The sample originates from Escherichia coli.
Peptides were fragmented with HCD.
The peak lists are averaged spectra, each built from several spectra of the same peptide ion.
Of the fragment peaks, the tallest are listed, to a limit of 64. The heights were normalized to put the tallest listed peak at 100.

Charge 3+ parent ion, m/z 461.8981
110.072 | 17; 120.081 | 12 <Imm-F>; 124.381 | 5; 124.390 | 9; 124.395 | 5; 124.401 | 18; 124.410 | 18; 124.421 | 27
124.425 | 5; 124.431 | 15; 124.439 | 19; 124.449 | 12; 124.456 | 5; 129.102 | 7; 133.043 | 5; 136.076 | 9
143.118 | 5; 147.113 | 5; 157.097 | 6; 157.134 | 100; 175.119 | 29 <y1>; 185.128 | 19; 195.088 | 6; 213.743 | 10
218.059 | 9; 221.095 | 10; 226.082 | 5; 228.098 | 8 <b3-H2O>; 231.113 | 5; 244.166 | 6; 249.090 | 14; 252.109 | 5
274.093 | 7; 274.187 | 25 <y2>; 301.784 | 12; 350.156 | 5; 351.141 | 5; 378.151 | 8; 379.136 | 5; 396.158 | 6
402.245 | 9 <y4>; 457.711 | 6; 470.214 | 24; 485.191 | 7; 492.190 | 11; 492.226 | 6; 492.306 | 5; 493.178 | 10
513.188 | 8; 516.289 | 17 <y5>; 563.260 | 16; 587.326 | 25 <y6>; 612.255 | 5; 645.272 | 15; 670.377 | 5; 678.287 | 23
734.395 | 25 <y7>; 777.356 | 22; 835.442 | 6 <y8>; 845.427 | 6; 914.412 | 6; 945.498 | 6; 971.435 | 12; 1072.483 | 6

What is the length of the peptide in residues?
Peptide length = 13 residues.

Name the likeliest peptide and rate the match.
{"ASSRM[Oxidation]TFANGAVR": "99%"}

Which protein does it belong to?
4-hydroxy-tetrahydrodipicolinate reductase (dapB, P04036), residues 237 to 249.

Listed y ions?
y1, y2, y4, y5, y6, y7 and y8.

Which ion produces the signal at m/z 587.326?
The peak at m/z 587.326 is y6: the last 6 residues (ANGAVR), charge 1+.